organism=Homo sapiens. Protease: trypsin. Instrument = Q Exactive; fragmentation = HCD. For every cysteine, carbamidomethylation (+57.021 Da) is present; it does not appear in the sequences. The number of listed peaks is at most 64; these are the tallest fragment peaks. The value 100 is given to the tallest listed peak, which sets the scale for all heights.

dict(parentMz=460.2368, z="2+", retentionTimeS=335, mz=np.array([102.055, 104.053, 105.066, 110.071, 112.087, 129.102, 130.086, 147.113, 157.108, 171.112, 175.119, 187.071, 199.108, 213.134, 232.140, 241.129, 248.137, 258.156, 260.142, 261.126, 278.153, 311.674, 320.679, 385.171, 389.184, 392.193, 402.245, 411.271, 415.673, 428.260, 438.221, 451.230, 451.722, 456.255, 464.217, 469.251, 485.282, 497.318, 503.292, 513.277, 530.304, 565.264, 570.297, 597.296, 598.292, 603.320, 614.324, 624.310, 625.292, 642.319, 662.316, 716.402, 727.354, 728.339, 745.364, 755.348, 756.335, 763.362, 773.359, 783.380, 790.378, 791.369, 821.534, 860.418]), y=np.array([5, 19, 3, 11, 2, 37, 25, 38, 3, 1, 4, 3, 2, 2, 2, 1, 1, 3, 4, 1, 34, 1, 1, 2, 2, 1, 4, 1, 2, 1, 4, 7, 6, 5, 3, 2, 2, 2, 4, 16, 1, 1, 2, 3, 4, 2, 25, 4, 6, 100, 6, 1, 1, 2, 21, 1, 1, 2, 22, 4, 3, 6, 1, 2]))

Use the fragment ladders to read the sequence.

The precursor ion (m/z 460.2368, charge 2+) has a neutral mass of 918.459 Da.

y ladder, read from the C-terminal end, beginning with water plus a proton (19.018):
y1 147.113: +128.095 = K
y2 278.153: +131.040 = M
y? 464.217: +186.064 = tentatively W, or A + D, or E + G, order unknown
y? 565.264: +101.047 = T
y? 662.316: +97.052 = P
y? 763.362: +101.046 = T
The whole peptide (MH+) lies 156.10 above the last y ion, matching R

b fragments, read from the N-terminus, starting with one proton (1.007):
b2 258.156: +257.149 = tentatively E + K, or R + T, order unknown
b4 456.255: +198.099 = tentatively P + T, order unknown
b5 513.277: +57.022 = G
b6 642.319: +129.042 = E
b7 773.359: +131.040 = M
Delta (MH+ - H2O - last b): 128.10 = K

Record: peptide RTPTGEMK, matched; mass 918.459 Da, calculated.

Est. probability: 99%
Fragment ions: {"imm E": 102.055, "imm M": 104.053, "imm R-NH3": 112.087, "y1-H2O": 129.102, "y1-NH3": 130.086, "y1": 147.113, "int(TP-CO)": 171.112, "int(GE)": 187.071, "int(TP)": 199.108, "b2-NH3": 241.129, "b5-H2O²⁺": 248.137, "b2": 258.156, "y2-H2O": 260.142, "y2-NH3": 261.126, "y2": 278.153, "int(PTGE)": 385.171, "y3-H2O": 389.184, "a4": 428.260, "precursor-H2O²⁺": 451.230, "precursor-NH3²⁺": 451.722, "b4": 456.255, "y4": 464.217, "a5": 485.282, "b5": 513.277, "y5": 565.264, "a6": 614.324, "b6-H2O": 624.310, "b6-NH3": 625.292, "b6": 642.319, "y6": 662.316, "a7": 745.364, "b7-H2O": 755.348, "b7-NH3": 756.335, "y7": 763.362, "b7": 773.359}